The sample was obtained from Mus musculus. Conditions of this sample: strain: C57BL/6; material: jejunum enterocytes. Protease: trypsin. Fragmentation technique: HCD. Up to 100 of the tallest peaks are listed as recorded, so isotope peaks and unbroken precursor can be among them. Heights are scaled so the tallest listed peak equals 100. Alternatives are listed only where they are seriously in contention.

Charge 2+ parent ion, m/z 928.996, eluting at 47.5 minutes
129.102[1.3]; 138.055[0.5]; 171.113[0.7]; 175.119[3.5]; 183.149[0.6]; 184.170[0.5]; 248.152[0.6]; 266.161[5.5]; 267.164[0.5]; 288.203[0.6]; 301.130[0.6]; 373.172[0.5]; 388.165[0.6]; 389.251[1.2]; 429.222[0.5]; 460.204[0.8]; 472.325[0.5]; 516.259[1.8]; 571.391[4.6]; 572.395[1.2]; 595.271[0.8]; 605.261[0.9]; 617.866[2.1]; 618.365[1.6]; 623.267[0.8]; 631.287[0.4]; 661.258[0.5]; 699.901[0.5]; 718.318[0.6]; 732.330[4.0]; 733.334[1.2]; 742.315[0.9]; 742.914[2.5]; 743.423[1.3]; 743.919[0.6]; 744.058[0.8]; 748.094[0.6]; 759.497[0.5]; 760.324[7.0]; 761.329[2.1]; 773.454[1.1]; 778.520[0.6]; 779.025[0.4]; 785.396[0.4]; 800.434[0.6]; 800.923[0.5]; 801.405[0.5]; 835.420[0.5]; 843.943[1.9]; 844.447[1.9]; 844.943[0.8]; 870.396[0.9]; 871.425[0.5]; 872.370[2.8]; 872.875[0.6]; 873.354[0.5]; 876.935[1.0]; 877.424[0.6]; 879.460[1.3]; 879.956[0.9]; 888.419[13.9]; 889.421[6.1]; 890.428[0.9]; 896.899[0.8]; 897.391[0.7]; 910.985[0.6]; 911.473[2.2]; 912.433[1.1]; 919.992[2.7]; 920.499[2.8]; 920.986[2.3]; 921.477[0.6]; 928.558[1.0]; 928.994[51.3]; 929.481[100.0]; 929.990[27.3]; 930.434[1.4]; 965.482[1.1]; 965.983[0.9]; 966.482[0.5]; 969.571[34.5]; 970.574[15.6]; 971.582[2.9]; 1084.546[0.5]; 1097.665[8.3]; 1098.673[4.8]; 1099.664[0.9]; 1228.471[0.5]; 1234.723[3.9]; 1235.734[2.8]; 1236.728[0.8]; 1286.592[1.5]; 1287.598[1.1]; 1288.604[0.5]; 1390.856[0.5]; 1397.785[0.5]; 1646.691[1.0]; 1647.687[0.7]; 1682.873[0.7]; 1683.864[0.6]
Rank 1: VASDSYHKPVSDVALLR (prob. 0.99)
Theoretical neutral mass: 1855.9792 Da
Matched intensity: 56%
Backbone bonds with an ion: 13 of 16
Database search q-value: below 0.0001
Taxon: Mus musculus
Neutral mass: 1855.977 Da
Peak labels: 171.113 [b2] | 175.119 [y1] | 266.161 [internal HK] | 267.164 [internal HK isotope] | 288.203 [y2] | 301.130 [internal YH] | 373.172 [b4] | 429.222 [internal YHK] | 460.204 [b5] | 472.325 [y4] | 516.259 [internal SYHK] | 571.391 [y5] | 572.395 [y5 isotope] | 595.271 [a6] | 605.261 [b6-H2O] | 617.866 [y11 2+] | 618.365 [y11 2+ isotope] | 623.267 [b6] | 732.330 [a7] | 733.334 [a7 isotope] | 742.315 [b7-H2O] | 742.914 [y13 2+] | 760.324 [b7] | 761.329 [b7 isotope] | 773.454 [y7] | 785.396 [b15 2+] | 800.434 [y14 2+] | 835.420 [y15-NH3 2+] | 843.943 [y15 2+] | 844.447 [y15 2+ isotope] | 844.943 [y15 2+ 2nd isotope] | 879.460 [y16 2+] | 879.956 [y16 2+ isotope] | 888.419 [b8] | 889.421 [b8 isotope] | 890.428 [b8 2nd isotope] | 919.992 [prec-H2O 2+] | 920.499 [prec-H2O 2+ isotope] | 928.994 [prec 2+] | 969.571 [y9] | 970.574 [y9 isotope] | 971.582 [y9 2nd isotope] | 1084.546 [b10] | 1097.665 [y10] | 1098.673 [y10 isotope] | 1234.723 [y11] | 1235.734 [y11 isotope] | 1236.728 [y11 2nd isotope] | 1286.592 [b12] | 1287.598 [b12 isotope] | 1288.604 [b12 2nd isotope] | 1397.785 [y12] | 1682.873 [b16] | 1683.864 [b16 isotope]